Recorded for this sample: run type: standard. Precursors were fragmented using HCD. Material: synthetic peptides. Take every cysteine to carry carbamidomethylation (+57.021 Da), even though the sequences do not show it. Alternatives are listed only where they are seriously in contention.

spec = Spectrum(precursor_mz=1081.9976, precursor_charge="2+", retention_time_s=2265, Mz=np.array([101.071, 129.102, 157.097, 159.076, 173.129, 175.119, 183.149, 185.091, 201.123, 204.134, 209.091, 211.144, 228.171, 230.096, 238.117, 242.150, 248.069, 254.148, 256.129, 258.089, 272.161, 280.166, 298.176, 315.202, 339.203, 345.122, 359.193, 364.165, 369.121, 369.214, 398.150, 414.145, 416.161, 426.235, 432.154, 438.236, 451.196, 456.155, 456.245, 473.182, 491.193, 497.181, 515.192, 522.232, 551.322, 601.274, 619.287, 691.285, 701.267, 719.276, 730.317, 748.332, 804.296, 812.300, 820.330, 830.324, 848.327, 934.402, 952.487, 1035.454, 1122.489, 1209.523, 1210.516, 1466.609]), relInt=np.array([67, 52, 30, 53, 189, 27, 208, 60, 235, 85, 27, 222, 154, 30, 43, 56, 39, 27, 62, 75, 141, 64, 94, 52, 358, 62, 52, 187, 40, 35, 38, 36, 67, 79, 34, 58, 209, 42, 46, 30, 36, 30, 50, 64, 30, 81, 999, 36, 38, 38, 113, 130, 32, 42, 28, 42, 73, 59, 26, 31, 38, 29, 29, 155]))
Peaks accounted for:
- 204.134: y2
- 364.165: y3
- 451.196: y4
- 522.232: y5
- 619.287: y6
- 748.332: y7
- 934.402: y8
- 1035.454: y9
- 1122.489: y10
- 1209.523: y11
- 1466.609: y13
- 201.123: b2
- 272.161: b3
- 359.193: b4
- 456.245: b5
- 129.102: y1-H2O
- 601.274: y6-H2O
- 730.317: y7-H2O
- 254.148: b3-H2O
- 438.236: b5-H2O
- 551.322: b6-H2O
- 173.129: a2
- 157.097: SP-CO internal
- 159.076: AS internal
- 183.149: PL-CO internal
- 185.091: SP internal
- 211.144: PL internal
- 230.096: PC-CO internal
- 238.117: ASP-H2O internal
- 242.150: LQ internal
- 248.069: CS internal
- 256.129: ASP internal
- 258.089: PC internal
- 280.166: SPL-H2O internal
- 298.176: SPL internal
- 339.203: PLQ internal
- 345.122: PCS internal
- 369.214: LASP internal
- 416.161: PASC internal
- 426.235: SPLQ internal
- 432.154: PCSS internal
- 473.182: QPCS internal
- 101.071: immonium Q
- 1210.516: y11 13C
Suggested sequence: SLASPLQPCSSTWEPASCGK (prob. 99%)
Modified residues: only the fixed ones; Chemical formula: C91H143N25O32S2; Theoretical neutral mass: 2161.9772 Da; Error: +1.6 ppm; Bonds covered: 15 of 19; Precursor neutral mass: 2161.981 Da